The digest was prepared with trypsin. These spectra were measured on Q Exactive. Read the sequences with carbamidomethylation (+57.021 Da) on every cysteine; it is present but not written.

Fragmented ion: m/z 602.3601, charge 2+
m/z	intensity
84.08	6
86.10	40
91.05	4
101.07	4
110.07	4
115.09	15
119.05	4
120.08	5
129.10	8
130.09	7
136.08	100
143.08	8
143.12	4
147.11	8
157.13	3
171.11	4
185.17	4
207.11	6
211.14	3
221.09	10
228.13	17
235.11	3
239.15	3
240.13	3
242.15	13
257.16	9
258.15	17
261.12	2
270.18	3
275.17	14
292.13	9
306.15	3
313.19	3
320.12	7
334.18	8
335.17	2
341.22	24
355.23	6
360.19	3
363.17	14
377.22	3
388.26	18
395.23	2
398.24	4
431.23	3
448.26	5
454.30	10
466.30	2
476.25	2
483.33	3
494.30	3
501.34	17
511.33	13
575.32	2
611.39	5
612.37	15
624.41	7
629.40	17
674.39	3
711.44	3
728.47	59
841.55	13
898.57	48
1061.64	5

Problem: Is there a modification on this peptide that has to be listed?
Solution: No modifications to list.

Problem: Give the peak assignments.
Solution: 136.08 imm. Y | 728.47 y6 | 898.57 y8 | 86.10 imm. L/I | 341.22 int(IVQ) | 388.26 y3 | 629.40 y5 | 258.15 y2-NH3 | 501.34 y4 | 228.13 int(VQ) | 612.37 y5-NH3 | 115.09 a2 | 275.17 y2 | 363.17 b4 | 242.15 int(QL) | 841.55 y7 | 221.09 int(YG) | 454.30 int(IVQL) | 257.16 y2-H2O | 292.13 int(AYG) | 334.18 int(YGI) | 143.08 b2 | 129.10 y1-H2O | 147.11 y1 | 130.09 y1-NH3 | 84.08 imm. K-NH3 | 355.23 int(QLI) | 207.11 int(AY-CO) | 448.26 a5 | 1061.64 y9 | 398.24 int(GIVQ) | 171.11 int(GI) | 143.12 int(GI-CO) | 101.07 imm. Q | 711.44 y6-NH3 | 306.15 b3 | 483.33 y4-H2O | 235.11 int(AY) | 270.18 int(GIV) | 476.25 b5 | 335.17 a4 | 575.32 b6

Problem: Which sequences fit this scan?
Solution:
* AAYGIVQLIQK, almost certain

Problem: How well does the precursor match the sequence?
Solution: Compared with the calculated m/z (602.3584), the error amounts to +2.8 ppm.

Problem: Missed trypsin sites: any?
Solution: No site was missed.

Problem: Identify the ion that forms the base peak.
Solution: The peak at m/z 136.08 is the ion imm. Y, which here means the immonium ion of tyrosine.